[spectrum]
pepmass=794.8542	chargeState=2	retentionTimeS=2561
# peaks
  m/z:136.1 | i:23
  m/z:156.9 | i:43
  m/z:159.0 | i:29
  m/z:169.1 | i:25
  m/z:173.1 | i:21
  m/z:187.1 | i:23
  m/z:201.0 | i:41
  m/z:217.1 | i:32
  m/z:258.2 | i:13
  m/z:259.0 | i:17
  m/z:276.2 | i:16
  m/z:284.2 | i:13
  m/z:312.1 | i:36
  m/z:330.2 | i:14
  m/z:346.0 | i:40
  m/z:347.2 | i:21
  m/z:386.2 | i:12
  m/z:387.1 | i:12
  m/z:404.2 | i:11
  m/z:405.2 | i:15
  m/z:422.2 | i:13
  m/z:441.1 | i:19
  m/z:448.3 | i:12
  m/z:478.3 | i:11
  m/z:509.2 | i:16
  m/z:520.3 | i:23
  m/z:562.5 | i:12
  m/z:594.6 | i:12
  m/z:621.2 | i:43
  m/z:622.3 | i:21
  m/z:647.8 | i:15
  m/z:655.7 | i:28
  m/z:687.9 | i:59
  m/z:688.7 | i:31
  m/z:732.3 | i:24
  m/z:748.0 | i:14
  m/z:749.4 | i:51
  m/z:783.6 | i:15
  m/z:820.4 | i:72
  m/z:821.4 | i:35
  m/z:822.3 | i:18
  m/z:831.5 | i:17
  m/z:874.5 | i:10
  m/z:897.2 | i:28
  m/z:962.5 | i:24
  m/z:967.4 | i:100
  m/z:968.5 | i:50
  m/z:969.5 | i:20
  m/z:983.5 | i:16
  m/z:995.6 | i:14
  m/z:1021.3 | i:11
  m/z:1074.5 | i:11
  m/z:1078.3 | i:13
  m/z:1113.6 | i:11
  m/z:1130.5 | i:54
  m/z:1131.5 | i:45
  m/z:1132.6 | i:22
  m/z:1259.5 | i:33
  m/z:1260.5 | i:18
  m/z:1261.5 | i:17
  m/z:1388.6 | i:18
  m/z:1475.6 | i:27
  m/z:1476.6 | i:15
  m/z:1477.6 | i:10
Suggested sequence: ISEEYFAQTDEEK, confident
Modifications: none
Elemental formula: C69H101N15O28
Explained intensity: 49%
Protein match: High affinity cAMP-specific and IBMX-insensitive 3',5'-cyclic phosphodiesterase 8B (Pde8b, E9Q4S1)
Location: 779-791
Protein's organism: Mus musculus
Assignments: 136.1 -> immonium Y; 173.1 -> a2; 201.0 -> b2; 258.2 -> y2-H2O; 259.0 -> y2-NH3; 276.2 -> y2; 312.1 -> b3-H2O; 330.2 -> b3; 387.1 -> y3-H2O; 405.2 -> y3; 441.1 -> b4-H2O; 520.3 -> y4; 621.2 -> y5; 732.3 -> y6-NH3; 749.4 -> y6; 820.4 -> y7; 821.4 -> y7 M+1; 967.4 -> y8; 1130.5 -> y9; 1131.5 -> y9 M+1; 1259.5 -> y10; 1260.5 -> y10 M+1; 1388.6 -> y11; 1475.6 -> y12; 1476.6 -> y12 M+1

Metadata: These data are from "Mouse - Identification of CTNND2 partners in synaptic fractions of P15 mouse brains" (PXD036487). The material is from Mus musculus. Sample conditions: strain: Swiss; material: brain synaptic membrane fraction; time: postnatal day 15. The protease here was trypsin. The peptide ions were fragmented by HCD; the mass spectrometer was Orbitrap Fusion. The fragment scans are low resolution (about ±0.5 m/z).